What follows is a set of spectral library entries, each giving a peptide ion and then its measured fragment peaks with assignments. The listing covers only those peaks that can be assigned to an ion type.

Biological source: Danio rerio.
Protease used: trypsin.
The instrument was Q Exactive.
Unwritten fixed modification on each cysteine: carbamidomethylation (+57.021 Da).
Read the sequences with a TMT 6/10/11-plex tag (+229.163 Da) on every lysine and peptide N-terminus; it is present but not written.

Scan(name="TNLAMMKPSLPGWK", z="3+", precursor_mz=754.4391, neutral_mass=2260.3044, mz_array=np.array([230.171, 331.217, 376.276, 558.345, 562.357, 629.385, 716.429, 760.423, 1013.597]), intensity_array=np.array([1000, 78, 101, 109, 114, 117, 457, 107, 148]), ann=["intact tag", "b1", "y1", "b3", "y2", "b4", "y4", "b5", "y7"])
Est. probability: 0.99

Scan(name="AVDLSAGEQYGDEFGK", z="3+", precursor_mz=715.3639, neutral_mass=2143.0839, mz_array=np.array([101.072, 136.076, 187.071, 230.170, 301.208, 376.277, 433.298, 515.304, 580.367, 628.389, 691.396, 697.409, 786.452, 843.477, 881.461, 972.517]), intensity_array=np.array([145, 681, 157, 1000, 146, 139, 776, 715, 666, 430, 166, 217, 390, 199, 162, 177]), ann=["immonium Q", "immonium Y", "int GE", "intact tag", "b1", "y1", "y2", "b3", "y3", "b4", "y4-H2O", "b5-H2O", "b6", "b7", "y6", "b8"])
Est. probability: 0.99

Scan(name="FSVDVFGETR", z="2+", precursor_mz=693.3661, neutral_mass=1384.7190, mz_array=np.array([120.081, 158.093, 175.119, 230.170, 276.166, 349.244, 377.240, 464.270, 678.365, 708.372]), intensity_array=np.array([412, 167, 199, 1000, 365, 137, 130, 112, 641, 201]), ann=["immonium F", "y1-NH3", "y1", "intact tag", "y2", "a1", "b1", "b2", "b4", "y6"])
Est. probability: 0.99